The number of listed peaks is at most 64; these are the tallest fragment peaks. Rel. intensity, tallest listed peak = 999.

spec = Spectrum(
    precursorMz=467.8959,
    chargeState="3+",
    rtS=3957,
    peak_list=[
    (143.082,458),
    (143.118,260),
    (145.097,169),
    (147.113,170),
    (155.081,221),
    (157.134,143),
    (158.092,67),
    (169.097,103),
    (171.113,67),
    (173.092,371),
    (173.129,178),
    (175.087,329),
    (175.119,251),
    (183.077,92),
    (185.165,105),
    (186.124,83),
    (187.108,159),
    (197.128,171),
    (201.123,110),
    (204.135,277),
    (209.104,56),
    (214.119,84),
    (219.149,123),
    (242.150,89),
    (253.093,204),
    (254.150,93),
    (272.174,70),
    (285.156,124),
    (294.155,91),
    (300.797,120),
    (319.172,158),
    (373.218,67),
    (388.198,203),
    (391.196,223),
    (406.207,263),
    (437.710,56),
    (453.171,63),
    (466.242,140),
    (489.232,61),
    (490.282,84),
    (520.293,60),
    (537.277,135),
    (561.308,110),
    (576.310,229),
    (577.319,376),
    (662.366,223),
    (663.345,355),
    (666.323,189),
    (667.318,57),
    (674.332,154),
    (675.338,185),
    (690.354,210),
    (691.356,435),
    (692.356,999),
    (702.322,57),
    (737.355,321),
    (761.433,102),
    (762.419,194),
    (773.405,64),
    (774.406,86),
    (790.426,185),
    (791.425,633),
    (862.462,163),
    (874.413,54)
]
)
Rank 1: EALVDHAEAFSGR [near certain, 99%]
Molecular formula: C60H92N18O21
Theoretical neutral mass: 1400.6684 Da
Intensity explained: 16%
Bond coverage: 7 of 12
Observed mass: 1400.666 Da
Annotated peaks:
173.092 a2
737.355 y7
175.119 y1
666.323 y6
319.172 y3
466.242 y4
537.277 y5
183.077 b2-H2O
158.092 y1-NH3
437.710 y8++
874.413 y8

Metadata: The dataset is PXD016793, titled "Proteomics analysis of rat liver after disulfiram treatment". organism=Rattus norvegicus. The sample: strain: Sprague-Dawley; material: liver; treatment: disulfiram; dose: 100 mg/kg body weight; medium: standard diet; time: 12 weeks. The peptides come from proteins digested with trypsin. Setup: Q Exactive, HCD.